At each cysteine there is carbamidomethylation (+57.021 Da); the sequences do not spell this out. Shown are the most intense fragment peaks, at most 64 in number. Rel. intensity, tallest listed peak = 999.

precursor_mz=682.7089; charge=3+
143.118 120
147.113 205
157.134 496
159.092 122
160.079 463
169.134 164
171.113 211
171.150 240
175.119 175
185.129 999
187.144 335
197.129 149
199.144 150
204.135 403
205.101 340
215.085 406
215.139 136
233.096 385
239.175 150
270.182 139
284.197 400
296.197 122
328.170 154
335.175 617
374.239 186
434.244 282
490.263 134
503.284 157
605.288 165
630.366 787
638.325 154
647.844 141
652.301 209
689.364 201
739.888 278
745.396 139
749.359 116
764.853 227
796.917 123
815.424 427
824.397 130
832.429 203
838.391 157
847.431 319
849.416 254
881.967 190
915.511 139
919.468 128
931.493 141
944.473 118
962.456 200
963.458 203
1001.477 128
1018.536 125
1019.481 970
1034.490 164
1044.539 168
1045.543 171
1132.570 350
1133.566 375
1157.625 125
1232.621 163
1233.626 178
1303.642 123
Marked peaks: 147.113 -> y1 +K | 204.135 -> y2 +G | 335.175 -> y3 +M | 434.244 -> y4 +V | 630.366 -> y6 +PV | 745.396 -> y7 +D | 1044.539 -> y10 +EAV | 1157.625 -> y11 +L | 647.844 -> y12²⁺ +H | 739.888 -> y14²⁺ +PS | 796.917 -> y15²⁺ +N | 832.429 -> y16²⁺ +A | 881.967 -> y17²⁺ +V | 931.493 -> y18²⁺ +V | 185.129 -> b2 +IA | 284.197 -> b3 +V | 157.134 -> a2 | 270.182 -> internal-AVV | 296.197 -> internal-PVV | 1045.543 -> y10 M+1
Shortlist: {"IAVVANPSHLEAVDPVVMGK": "very strong"}
Precursor error: +3.4 ppm | Measured neutral mass: 2045.105 Da

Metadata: Enzymatic digestion was performed using trypsin. The experiment used HCD for fragmentation.